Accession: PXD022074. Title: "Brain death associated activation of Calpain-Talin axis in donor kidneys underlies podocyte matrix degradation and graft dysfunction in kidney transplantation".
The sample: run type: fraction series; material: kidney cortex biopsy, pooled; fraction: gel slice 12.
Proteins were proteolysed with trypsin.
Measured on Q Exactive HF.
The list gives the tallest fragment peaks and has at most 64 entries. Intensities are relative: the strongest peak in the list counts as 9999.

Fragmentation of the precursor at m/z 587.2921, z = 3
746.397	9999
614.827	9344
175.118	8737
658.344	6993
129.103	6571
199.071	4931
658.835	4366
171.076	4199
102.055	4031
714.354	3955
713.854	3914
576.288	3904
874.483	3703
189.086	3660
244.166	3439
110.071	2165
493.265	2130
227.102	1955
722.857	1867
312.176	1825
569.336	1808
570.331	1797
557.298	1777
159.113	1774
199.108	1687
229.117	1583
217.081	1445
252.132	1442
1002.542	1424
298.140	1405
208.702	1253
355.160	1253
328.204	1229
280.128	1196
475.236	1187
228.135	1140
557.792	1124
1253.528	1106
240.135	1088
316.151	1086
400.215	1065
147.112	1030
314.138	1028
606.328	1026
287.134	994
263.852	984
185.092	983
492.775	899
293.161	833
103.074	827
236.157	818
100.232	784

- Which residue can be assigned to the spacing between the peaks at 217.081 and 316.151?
  Gap: 99.070 | Match: valine (V) | Residue mass: 99.068

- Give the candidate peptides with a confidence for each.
  ESVESPEQKGLTYHR, 0.99

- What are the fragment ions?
  102.055: a1 | 110.071: immonium H | 175.118: y1 | 185.092: internal-SP | 189.086: a2 | 199.071: b2-H2O | 199.108: internal-PE-CO | 217.081: b2 | 227.102: internal-PE | 229.117: internal-VE | 298.140: b3-H2O | 312.176: y2 | 316.151: b3 | 355.160: internal-PEQ | 475.236: y3 | 492.775: y8-H2O(2+) | 493.265: y8-NH3(2+) | 557.298: y9-H2O(2+) | 557.792: y9-NH3(2+) | 576.288: y4 | 614.827: y10(2+) | 658.344: y11(2+) | 713.854: y12-H2O(2+) | 714.354: y12-NH3(2+) | 722.857: y12(2+) | 746.397: y6 | 874.483: y7 | 1002.542: y8

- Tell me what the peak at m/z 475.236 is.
  m/z 475.236 represents y3, namely the last 3 residues (YHR), charge 1+.

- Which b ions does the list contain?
  b2 and b3.

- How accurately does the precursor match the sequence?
  The calculated m/z is 587.2918, so the error is +0.5 ppm.